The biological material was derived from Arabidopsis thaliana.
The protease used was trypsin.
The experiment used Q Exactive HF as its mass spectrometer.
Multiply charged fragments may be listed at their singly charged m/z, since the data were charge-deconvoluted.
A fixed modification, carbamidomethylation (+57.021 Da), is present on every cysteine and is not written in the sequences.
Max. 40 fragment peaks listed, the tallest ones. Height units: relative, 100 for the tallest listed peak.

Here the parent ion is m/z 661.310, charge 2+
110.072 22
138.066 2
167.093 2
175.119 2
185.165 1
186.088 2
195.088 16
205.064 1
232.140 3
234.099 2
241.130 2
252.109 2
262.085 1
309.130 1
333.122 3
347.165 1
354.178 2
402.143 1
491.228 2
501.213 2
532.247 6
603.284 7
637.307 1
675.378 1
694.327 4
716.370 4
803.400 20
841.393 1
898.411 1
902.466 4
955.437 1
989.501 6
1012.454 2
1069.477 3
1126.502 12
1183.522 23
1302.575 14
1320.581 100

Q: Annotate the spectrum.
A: [(175.12, "y1"), (232.14, "y2"), (347.17, "y3"), (532.25, "y5"), (603.28, "y6"), (716.37, "y7"), (803.40, "y8"), (902.47, "y9"), (989.50, "y10"), (186.09, "b3"), (333.12, "b4"), (402.14, "b5-18"), (501.21, "b6-18"), (262.09, "int. GGM(+15.99)")]

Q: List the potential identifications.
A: AGGM(+15.99)SVSLAGQDGR (confidence 99%)